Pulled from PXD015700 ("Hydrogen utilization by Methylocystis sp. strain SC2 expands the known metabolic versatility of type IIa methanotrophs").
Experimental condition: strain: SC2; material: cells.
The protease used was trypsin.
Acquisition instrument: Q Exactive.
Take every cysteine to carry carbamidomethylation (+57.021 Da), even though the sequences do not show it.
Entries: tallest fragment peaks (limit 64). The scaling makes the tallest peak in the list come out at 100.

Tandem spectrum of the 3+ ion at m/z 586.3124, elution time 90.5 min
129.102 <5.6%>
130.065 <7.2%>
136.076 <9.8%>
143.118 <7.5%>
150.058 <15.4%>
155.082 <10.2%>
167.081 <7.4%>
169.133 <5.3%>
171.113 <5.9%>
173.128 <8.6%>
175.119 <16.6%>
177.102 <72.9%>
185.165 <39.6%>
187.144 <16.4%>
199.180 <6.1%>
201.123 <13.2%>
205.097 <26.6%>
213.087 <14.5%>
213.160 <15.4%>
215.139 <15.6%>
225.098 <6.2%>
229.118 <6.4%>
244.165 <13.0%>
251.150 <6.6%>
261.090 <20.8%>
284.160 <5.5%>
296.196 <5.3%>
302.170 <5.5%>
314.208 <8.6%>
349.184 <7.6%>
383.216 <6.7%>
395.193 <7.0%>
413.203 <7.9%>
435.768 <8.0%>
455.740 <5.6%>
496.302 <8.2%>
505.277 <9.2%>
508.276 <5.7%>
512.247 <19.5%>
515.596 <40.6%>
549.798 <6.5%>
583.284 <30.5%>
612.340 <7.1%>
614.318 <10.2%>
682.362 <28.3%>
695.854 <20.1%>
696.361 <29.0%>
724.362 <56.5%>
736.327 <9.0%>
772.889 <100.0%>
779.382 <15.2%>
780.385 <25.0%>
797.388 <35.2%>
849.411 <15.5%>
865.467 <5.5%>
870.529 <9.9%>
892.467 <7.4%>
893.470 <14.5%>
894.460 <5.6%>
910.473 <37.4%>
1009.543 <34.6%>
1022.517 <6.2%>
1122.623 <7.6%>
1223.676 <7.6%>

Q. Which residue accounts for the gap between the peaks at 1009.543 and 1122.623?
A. The interval measures 113.080 and matches leucine or isoleucine (L/I), residue mass 113.084.

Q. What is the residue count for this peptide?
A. 16 amino acid residues.

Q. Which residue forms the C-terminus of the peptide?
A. Arginine, i.e. R.

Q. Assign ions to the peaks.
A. 177.10 a_2, 910.47 y_8, 797.39 y_7, 1009.54 y_9, 682.36 y_6, 205.10 b_2, 175.12 y_1, 779.38 y_7-H2O, 505.28 y_9++, 314.21 internal VTI, 496.30 y_4, 1122.62 y_10, 1223.68 y_11, 892.47 y_8-H2O, 612.34 y_11++, 383.22 y_3, 455.74 y_8++, 302.17 internal TVT, 284.16 internal TVT-H2O, 296.20 internal VTI-H2O

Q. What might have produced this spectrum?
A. {"GFETVTIVLDGELAHR": 0.99}

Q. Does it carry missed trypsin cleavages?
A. The peptide contains none.

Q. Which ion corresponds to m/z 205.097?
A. The ion b_2 gives the peak at m/z 205.097; it corresponds to the first 2 residues (GF), charge 1+.

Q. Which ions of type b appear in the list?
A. b2.

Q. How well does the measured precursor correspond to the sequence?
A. The error is -0.1 ppm relative to the theoretical m/z of 586.3125.